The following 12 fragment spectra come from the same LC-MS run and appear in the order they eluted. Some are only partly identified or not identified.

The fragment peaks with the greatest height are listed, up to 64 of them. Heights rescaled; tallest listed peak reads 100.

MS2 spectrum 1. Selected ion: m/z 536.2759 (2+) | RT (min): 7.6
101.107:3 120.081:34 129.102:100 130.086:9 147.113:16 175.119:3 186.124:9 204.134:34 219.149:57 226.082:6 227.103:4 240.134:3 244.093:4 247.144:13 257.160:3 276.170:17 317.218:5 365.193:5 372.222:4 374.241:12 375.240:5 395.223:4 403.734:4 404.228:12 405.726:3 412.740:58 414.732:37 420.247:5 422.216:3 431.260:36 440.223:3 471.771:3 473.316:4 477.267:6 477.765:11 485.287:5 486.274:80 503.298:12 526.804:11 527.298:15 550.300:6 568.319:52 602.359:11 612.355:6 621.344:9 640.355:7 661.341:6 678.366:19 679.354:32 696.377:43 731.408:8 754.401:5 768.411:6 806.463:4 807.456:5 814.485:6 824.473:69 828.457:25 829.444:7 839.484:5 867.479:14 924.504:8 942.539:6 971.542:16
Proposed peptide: ENPEEVKAR
Estimated probability: 90%
Ions assigned: 175.119 y1, 473.316 y4, 602.359 y5, 731.408 y6, 828.457 y7, 414.732 y7(2+), 244.093 b2, 405.726 y7-18(2+), 226.082 b2-18, 101.107 immonium K
Apparently also in the isolation window: VFKQHGGIGK, 2+, precursor 535.81. Ions: 147.113 y1, 204.134 y2, 247.144 b2, 317.218 y3, 374.241 y4, 375.240 b3, 431.260 y5, 503.298 b4, 568.319 y6, 640.355 b5, 696.377 y7, 754.401 b7, 824.473 y8, 867.479 b8, 924.504 b9, 971.542 y9

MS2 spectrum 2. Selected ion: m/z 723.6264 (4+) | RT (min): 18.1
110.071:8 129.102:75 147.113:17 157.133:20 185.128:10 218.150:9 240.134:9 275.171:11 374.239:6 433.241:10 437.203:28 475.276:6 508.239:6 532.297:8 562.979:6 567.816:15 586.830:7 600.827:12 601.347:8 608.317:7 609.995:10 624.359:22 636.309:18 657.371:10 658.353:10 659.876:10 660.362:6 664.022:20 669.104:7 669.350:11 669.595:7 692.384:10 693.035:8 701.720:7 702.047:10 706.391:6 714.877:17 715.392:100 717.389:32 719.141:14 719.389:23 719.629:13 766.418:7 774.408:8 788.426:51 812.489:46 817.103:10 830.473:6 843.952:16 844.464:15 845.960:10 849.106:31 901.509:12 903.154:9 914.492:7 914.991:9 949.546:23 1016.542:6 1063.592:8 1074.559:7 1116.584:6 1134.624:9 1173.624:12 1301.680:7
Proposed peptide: AFKPSESSEELPHAERQHMLQAIKK
Estimated probability: 60%
Ions assigned: 147.113 y1, 843.952 y14(2+), 562.979 y14(3+), 1116.584 y19(2+), 849.106 y22(3+), 669.104 y23(4+), 129.102 y1-18, 110.071 immonium H, 669.350 y23(4+) 13C
Apparently also in the isolation window: EALGQHPVEIVGAK, 2+, precursor 724.40. Ions: 218.150 y2, 275.171 y3, 374.239 y4, 636.309 b6, 812.489 y8, 949.546 y9, 1074.559 b10, 1134.624 y11, 1173.624 b11, 1301.680 b13

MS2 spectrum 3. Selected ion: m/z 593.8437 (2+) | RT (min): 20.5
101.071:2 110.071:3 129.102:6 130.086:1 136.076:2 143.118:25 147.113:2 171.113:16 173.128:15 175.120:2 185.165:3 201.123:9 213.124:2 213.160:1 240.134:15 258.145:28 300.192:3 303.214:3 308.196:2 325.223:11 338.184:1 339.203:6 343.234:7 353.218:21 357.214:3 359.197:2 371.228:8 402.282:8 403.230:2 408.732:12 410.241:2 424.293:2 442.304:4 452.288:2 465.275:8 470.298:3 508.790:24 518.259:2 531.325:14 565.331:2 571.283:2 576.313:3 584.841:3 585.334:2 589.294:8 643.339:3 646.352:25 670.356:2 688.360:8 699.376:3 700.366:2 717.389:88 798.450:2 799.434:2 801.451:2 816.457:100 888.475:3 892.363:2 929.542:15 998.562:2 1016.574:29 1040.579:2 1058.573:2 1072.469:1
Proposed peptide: GLSIVADEVRK
Estimated probability: 99%
Ions assigned: 147.113 y1, 303.214 y2, 402.282 y3, 531.325 y4, 646.352 y5, 717.389 y6, 359.197 y6(2+), 816.457 y7, 408.732 y7(2+), 929.542 y8, 465.275 y8(2+), 1016.574 y9, 508.790 y9(2+), 565.331 y10(2+), 171.113 b2, 258.145 b3, 371.228 b4, 470.298 b5, 1040.579 b10, 129.102 y1-18, 130.086 y1-17, 699.376 y6-18, 700.366 y6-17, 798.450 y7-18, 799.434 y7-17, 998.562 y9-18, 240.134 b3-18, 353.218 b4-18, 452.288 b5-18, 143.118 a2, 343.234 a4, 442.304 a5, 584.841 precursor-18(2+), 585.334 precursor-17(2+), 173.128 int(LS-28), 185.165 int(IV-28), 201.123 int(LS), 213.160 int(IV), 300.192 int(SIV)

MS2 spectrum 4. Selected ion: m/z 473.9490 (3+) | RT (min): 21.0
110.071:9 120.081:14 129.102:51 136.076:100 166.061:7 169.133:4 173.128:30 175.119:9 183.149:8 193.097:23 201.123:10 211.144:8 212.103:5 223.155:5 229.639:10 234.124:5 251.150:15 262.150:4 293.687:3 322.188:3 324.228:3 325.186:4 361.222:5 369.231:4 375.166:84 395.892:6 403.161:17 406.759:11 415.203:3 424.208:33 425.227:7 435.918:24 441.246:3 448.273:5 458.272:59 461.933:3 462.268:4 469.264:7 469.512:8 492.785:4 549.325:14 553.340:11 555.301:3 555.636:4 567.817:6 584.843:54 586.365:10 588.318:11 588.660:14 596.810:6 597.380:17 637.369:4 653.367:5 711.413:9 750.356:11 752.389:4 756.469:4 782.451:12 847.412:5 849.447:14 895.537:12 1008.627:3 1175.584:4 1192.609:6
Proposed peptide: SLNPLLANPPKGAK
Estimated probability: 90%
Ions assigned: 597.380 y6, 711.413 y7, 782.451 y8, 895.537 y9, 448.273 y9(2+), 1008.627 y10, 553.340 y11(2+), 369.231 y11(3+), 201.123 b2, 637.369 b13(2+), 129.102 y1-18, 173.128 a2
Apparently also in the isolation window: KVRFPESSGFGIKPVSR, 4+, precursor 473.52. Ions: 175.119 y1, 262.150 y2, 361.222 y3, 458.272 y4, 586.365 y5, 756.469 y7, 1192.609 b11

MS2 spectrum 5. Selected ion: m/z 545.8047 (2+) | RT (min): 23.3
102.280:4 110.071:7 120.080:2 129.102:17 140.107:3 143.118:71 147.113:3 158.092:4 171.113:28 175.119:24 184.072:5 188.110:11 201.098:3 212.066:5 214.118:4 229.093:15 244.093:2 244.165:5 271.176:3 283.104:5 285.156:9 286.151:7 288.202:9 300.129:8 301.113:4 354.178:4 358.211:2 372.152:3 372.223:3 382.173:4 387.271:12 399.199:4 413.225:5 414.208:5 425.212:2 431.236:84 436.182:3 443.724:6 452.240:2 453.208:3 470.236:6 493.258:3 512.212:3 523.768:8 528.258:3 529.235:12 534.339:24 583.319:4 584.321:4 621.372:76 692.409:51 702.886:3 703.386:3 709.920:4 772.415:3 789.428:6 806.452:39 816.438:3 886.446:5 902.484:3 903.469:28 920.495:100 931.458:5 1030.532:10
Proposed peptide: AVNNASFVIR
Estimated probability: 99%
Ions assigned: 175.119 y1, 288.202 y2, 387.271 y3, 534.339 y4, 621.372 y5, 692.409 y6, 806.452 y7, 920.495 y8, 171.113 b2, 285.156 b3, 399.199 b4, 470.236 b5, 158.092 y1-17, 271.176 y2-17, 789.428 y7-17, 902.484 y8-18, 903.469 y8-17, 452.240 y8-17(2+), 382.173 b4-17, 453.208 b5-17, 143.118 a2, 201.098 int(NN-28), 214.118 int(VN), 229.093 int(NN), 300.129 int(NNA), 120.080 immonium F

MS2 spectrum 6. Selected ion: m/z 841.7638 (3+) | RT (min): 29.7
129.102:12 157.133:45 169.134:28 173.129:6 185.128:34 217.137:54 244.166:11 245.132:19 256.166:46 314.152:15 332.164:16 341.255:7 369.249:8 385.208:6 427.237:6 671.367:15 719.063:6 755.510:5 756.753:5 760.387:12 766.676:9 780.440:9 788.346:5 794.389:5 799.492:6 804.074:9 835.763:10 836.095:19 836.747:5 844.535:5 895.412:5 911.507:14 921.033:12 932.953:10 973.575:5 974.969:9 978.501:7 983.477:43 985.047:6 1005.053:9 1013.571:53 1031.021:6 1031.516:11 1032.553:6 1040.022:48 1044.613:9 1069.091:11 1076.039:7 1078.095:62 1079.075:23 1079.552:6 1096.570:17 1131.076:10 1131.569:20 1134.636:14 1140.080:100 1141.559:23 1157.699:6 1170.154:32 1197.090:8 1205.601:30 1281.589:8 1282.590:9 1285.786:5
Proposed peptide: IMSILTNYMDRADEDRKLNPK
Estimated probability: 90%
Ions assigned: 244.166 y2, 671.367 y11(2+), 932.953 y15(2+), 983.477 y16(2+), 1040.022 y17(2+), 1096.570 y18(2+), 1140.080 y19(2+), 760.387 y19(3+), 1205.601 y20(2+), 245.132 b2, 332.164 b3, 129.102 y1-18, 974.969 y16-17(2+), 1031.021 y17-18(2+), 1131.076 y19-18(2+), 1197.090 y20-17(2+), 314.152 b3-18, 427.237 b4-18, 217.137 a2, 835.763 precursor-18(3+), 836.095 precursor-18(3+) 13C, 1031.516 y17-18(2+) 13C, 1131.569 y19-18(2+) 13C
Apparently also in the isolation window: AIAIEGQNEAQIKIAESAAKLQVK, 3+, precursor 841.81. Ions: 185.128 b2, 256.166 b3, 369.249 b4, 973.575 y9, 1044.613 y10, 1285.786 y12

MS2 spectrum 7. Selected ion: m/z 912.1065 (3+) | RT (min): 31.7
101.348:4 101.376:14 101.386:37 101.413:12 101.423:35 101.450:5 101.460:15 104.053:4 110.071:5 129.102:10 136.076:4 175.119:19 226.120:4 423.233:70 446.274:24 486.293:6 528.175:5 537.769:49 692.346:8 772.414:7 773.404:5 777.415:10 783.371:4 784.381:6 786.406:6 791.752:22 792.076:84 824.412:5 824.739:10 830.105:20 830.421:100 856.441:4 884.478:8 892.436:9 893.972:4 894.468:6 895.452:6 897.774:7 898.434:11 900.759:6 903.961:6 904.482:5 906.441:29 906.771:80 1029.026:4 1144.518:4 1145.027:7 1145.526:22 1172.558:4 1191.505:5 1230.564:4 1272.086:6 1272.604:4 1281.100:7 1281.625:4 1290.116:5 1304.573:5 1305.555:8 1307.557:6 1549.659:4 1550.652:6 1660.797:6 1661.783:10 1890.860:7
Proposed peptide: MDDGGWMRLEIKLDNDQRDAVTR
Estimated probability: 90%
Ions assigned: 175.119 y1, 446.274 y4, 423.233 y7(2+), 537.769 y9(2+), 772.414 y13(2+), 1191.505 b10, 1304.573 b11, 1660.797 b14, 1145.027 b19(2+), 884.478 y15-18(2+), 1272.086 b22-17(2+), 906.441 precursor-17(3+), 104.053 immonium M, 906.771 precursor-17(3+) 13C

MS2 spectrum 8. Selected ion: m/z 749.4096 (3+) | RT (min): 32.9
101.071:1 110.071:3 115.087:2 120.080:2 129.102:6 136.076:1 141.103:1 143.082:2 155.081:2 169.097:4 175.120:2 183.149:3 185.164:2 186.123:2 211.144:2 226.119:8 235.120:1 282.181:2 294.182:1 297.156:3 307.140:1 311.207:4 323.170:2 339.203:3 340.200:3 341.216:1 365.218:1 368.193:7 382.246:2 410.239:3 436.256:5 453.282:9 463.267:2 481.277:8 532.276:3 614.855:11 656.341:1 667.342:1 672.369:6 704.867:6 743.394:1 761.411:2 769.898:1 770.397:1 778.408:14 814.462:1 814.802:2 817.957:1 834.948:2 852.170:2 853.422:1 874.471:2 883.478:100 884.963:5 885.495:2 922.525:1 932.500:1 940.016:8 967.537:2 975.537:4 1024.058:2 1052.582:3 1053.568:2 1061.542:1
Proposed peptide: AAGPALPIPDDLPSRELVGTTR
Estimated probability: 90%
Ions assigned: 175.120 y1, 614.855 y11(2+), 672.369 y12(2+), 778.408 y14(2+), 834.948 y15(2+), 883.478 y16(2+), 940.016 y17(2+), 975.537 y18(2+), 1024.058 y19(2+), 1052.582 y20(2+), 143.082 b2, 297.156 b4, 368.193 b5, 481.277 b6, 769.898 y14-17(2+), 874.471 y16-18(2+), 463.267 b6-18, 115.087 a2, 340.200 a5, 453.282 a6, 141.103 int(PA-28), 155.081 int(GP), 169.097 int(PA), 183.149 int(LP-28), 211.144 int(LP), 226.119 int(AGP), 282.181 int(PAL), 339.203 int(GPAL), 770.397 y14-17(2+) 13C

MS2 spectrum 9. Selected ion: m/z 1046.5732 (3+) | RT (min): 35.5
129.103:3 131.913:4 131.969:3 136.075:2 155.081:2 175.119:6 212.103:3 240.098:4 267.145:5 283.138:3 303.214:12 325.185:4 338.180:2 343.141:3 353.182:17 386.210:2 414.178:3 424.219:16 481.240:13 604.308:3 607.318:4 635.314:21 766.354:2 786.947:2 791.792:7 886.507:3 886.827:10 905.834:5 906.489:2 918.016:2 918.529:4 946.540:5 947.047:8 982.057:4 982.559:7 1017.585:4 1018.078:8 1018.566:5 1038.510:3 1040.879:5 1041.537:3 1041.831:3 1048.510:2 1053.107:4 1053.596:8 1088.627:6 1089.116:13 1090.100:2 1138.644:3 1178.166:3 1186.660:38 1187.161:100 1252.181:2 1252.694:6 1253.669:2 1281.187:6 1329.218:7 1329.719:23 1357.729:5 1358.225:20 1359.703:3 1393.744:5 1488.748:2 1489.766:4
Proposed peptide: (pyro)-QQLAGPGMPVAAAAGPAPVRENSILLIGGDKR
Estimated probability: 90%
Ions assigned: 175.119 y1, 303.214 y2, 946.540 y18(2+), 982.057 y19(2+), 1017.585 y20(2+), 1329.218 y27(2+), 1357.729 y28(2+), 240.098 b2, 353.182 b3, 424.219 b4, 481.240 b5, 635.314 b7, 766.354 b8, 1178.166 y24-17(2+), 212.103 a2, 325.185 a3, 607.318 a7, 283.138 int(AGPG), 343.141 int(GPGM), 947.047 y18(2+) 13C, 982.559 y19(2+) 13C, 1018.078 y20(2+) 13C

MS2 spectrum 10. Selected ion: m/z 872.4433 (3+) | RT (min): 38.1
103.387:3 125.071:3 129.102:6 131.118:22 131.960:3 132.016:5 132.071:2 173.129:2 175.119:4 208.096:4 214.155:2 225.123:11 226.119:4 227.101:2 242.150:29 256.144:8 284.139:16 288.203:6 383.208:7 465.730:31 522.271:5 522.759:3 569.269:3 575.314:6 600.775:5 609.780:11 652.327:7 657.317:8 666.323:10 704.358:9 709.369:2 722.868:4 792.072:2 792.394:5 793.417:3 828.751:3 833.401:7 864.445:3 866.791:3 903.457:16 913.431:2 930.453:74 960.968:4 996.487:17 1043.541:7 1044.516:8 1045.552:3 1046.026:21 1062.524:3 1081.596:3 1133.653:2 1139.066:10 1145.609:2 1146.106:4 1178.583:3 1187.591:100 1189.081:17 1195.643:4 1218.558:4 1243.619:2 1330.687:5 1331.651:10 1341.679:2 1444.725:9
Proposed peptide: LQPWVADGRFDSSLLPEESAELR
Estimated probability: 99%
Ions assigned: 175.119 y1, 288.203 y2, 575.314 y5, 704.358 y6, 833.401 y7, 930.453 y8, 465.730 y8(2+), 1043.541 y9, 522.271 y9(2+), 1330.687 y12, 903.457 y16(2+), 960.968 y17(2+), 996.487 y18(2+), 1046.026 y19(2+), 1139.066 y20(2+), 1187.591 y21(2+), 242.150 b2, 913.431 y8-17, 1178.583 y21-18(2+), 225.123 b2-17, 214.155 a2, 226.119 int(QP), 227.101 int(PE), 256.144 int(PW-28), 284.139 int(PW), 383.208 int(PWV), 569.269 int(PWVAD)

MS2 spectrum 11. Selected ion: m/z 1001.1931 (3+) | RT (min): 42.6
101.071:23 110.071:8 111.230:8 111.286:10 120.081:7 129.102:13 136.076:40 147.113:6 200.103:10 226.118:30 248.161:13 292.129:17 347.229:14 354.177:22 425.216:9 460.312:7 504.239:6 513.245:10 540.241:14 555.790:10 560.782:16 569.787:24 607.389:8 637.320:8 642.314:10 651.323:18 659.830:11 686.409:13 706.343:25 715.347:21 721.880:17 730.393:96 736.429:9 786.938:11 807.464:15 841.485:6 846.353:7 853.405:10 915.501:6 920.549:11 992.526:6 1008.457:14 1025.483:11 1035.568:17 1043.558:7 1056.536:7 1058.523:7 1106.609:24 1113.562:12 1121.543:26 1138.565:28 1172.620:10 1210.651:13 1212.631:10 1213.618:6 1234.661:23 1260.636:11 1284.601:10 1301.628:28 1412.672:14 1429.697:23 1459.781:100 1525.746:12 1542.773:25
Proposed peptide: QAATLVHCSNLYQIPQQADLAEFIVTK
Estimated probability: 99%
Ions assigned: 147.113 y1, 248.161 y2, 347.229 y3, 460.312 y4, 736.429 y6, 807.464 y7, 920.549 y8, 1035.568 y9, 1106.609 y10, 1234.661 y11, 1459.781 y13, 730.393 y13(2+), 786.938 y14(2+), 200.103 b2, 1025.483 b10, 513.245 b10(2+), 1138.565 b11, 569.787 b11(2+), 1301.628 b12, 651.323 b12(2+), 1429.697 b13, 715.347 b13(2+), 1542.773 b14, 129.102 y1-18, 721.880 y13-17(2+), 354.177 b4-18, 1008.457 b10-17, 504.239 b10-18(2+), 1121.543 b11-17, 560.782 b11-18(2+), 1284.601 b12-17, 642.314 b12-18(2+), 1412.672 b13-17, 706.343 b13-18(2+), 1525.746 b14-17, 101.071 a1, 226.118 int(PQ), 292.129 int(YQ), 425.216 int(PQQA), 540.241 int(PQQAD), 110.071 immonium H, 120.081 immonium F, 136.076 immonium Y

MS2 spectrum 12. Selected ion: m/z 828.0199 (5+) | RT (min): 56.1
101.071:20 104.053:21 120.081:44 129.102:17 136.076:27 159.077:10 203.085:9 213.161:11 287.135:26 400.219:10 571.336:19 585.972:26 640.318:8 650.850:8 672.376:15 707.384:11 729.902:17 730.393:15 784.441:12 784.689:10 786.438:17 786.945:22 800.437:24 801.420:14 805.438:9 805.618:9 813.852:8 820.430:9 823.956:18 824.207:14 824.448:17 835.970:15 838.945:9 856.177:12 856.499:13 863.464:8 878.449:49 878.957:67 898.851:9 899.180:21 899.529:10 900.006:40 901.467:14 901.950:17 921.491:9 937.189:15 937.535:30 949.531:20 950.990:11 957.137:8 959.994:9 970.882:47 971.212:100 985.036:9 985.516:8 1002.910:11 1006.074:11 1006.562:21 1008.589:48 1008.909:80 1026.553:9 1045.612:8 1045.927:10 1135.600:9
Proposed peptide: MTGAEVLVECLVREGVDVVFAYPGGASMPIHQALSHQPK
Estimated probability: 60%
Ions assigned: 878.449 y17(2+), 585.972 y17(3+), 959.994 y18(2+), 640.318 y18(3+), 801.420 b8, 950.990 b18(2+), 129.102 y1-18, 101.071 immonium Q, 104.053 immonium M, 120.081 immonium F, 136.076 immonium Y, 878.957 y17(2+) 13C

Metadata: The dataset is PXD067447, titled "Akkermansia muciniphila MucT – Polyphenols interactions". The material is from Akkermansia muciniphila ATCC BAA-835. Sample details: strain: MucT (ATCC BAA-835); material: cells; medium: basal medium; treatment: vehicle control; time: 12 h. The protease here was trypsin. Precursors were fragmented using HCD; instrument: Orbitrap Exploris 480.